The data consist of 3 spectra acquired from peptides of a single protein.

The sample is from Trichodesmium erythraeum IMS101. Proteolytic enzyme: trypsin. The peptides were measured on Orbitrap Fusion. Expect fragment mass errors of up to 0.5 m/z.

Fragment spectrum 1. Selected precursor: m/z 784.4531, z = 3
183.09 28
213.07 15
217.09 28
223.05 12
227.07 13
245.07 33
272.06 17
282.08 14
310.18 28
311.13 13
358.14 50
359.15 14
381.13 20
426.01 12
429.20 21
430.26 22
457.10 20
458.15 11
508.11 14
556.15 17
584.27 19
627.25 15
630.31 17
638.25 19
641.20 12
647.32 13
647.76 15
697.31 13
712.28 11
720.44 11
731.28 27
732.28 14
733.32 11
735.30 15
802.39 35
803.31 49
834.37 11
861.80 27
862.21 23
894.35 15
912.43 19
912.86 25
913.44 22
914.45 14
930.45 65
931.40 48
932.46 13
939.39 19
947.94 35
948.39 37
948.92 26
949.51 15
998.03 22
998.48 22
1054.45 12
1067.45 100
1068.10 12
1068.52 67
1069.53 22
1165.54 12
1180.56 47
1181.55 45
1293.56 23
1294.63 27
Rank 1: FPLVATGTTGLLLHQATGVVLSR
Conf.: secure, 99%
Runners-up: nothing close
Fragment matches:
217.09  a2
227.07  b2-H2O
245.07  b2
358.14  b3
359.15  b3 13C
429.20  a4
630.31  y6
647.76  y12++
731.28  y7
802.39  y8
862.21  y17++
912.43  y18++ or y9-H2O
913.44  y9-NH3
914.45  y9-NH3 13C
930.45  y9
931.40  y9 13C
948.39  y19++
998.03  y20++
1067.45  y10
1180.56  y11
1293.56  y12

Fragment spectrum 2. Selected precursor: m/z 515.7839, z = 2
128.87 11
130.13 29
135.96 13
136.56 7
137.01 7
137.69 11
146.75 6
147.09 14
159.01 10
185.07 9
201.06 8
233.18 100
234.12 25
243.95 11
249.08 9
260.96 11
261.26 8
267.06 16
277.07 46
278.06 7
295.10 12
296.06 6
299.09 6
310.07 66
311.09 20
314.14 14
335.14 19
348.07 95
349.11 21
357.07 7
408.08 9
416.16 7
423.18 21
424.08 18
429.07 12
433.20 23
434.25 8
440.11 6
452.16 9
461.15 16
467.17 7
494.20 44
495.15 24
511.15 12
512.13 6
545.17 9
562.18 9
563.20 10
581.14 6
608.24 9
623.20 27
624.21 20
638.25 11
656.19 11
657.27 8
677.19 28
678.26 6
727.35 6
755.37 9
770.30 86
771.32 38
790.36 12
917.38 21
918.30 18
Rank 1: LFFEAIYK
Conf.: secure, 99%
Runners-up: nothing close
Fragment matches:
135.96  imm(Y)
147.09  y1
233.18  a2
260.96  b2
310.07  y2
408.08  b3
423.18  y3
494.20  y4
608.24  b5
623.20  y5
770.30  y6
771.32  y6 13C
917.38  y7

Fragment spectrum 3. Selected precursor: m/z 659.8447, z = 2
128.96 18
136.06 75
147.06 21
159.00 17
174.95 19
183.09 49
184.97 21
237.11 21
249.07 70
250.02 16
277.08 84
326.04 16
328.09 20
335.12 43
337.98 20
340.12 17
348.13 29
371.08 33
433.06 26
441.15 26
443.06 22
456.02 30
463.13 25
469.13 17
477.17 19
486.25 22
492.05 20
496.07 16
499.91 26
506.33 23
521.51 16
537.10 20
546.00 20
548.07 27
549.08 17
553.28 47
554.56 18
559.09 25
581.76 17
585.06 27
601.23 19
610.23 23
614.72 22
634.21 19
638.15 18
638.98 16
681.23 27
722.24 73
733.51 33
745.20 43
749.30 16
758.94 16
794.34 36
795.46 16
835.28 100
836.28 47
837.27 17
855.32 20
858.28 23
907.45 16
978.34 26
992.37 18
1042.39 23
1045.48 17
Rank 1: YLALIAHNEM[+15.9949]K
Conf.: secure, 99%
Runners-up: nothing close
Fragment matches:
128.96  y1-H2O
147.06  y1
249.07  a2
277.08  b2
348.13  b3
443.06  b4-H2O
486.25  y8++
537.10  y4
745.20  y6
858.28  y7
1042.39  y9

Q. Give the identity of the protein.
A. Methylglyoxal synthase (mgsA, Q10YJ6).

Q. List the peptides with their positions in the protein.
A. LFFEAIYK (130-137), YLALIAHNEMK (154-164), FPLVATGTTGLLLHQATGVVLSR (181-203).

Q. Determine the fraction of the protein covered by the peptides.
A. Residue count: 42 covered of 322 total (13%).